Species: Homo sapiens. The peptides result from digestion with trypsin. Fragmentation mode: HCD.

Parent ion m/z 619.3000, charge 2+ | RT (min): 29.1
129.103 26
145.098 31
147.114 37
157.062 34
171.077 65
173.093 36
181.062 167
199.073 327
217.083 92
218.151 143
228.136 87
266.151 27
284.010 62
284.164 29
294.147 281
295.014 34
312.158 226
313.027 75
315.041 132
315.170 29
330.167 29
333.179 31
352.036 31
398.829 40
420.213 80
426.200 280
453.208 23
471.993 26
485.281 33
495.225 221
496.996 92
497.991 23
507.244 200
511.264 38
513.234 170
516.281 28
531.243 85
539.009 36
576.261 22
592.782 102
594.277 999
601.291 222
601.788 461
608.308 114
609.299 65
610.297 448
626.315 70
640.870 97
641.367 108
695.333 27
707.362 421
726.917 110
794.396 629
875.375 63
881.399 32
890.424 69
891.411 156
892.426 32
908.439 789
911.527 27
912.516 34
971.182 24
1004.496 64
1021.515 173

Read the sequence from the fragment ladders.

With m/z 619.3000 and charge 2+, the precursor has a neutral mass of 1236.585 Da.

Take water plus a proton (19.018) as the start and read the y series from the C-terminus:
y1 147.114: +128.096 = K
y2 218.151: +71.037 = A
y3 333.179: +115.028 = D
y4 420.213: +87.034 = S
y5 507.244: +87.031 = S
y6 594.277: +87.033 = S
y7 707.362: +113.085 = L/I
y8 794.396: +87.034 = S
y9 908.439: +114.043 = N
y10 1021.515: +113.076 = L/I
Interval from the last y ion to the full peptide (MH+): 216.08 = a gap that could be D + T, or E + S

Beginning at a proton (1.007), read the b ions from the N-terminus:
b2 217.083: +216.076 = a gap that could be D + T, or E + S
b3 330.167: +113.084 = L/I
b5 531.243: +201.076 = a gap that could be N + S

Sequence with mass gaps: <gap 216.076>LNSLSSSDAK. Mass does not tell L from I, so L stands for either.

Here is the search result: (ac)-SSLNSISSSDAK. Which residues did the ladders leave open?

The gap of 216.076 is (ac)-SS, calculated 216.075.
The whole peptide comes to 1236.583 Da, against 1236.585 measured.

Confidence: very likely
Annotation: 594.277 = y6; 908.439 = y9; 794.396 = y8; 610.297 = prec-H2O²⁺; 707.362 = y7; 199.073 = b2-H2O; 426.200 = b4-H2O; 312.158 = b3-H2O; 507.244 = y5; 1021.515 = y10; 513.234 = b5-H2O; 891.411 = y9-NH3; 218.151 = y2; 217.083 = b2; 228.136 = int LN; 531.243 = b5; 420.213 = y4; 626.315 = b6-H2O; 890.424 = y9-H2O; 1004.496 = y10-NH3; 511.264 = y10²⁺; 147.114 = y1; 333.179 = y3; 330.167 = b3; 315.170 = y3-H2O; 129.103 = y1-H2O; 576.261 = y6-H2O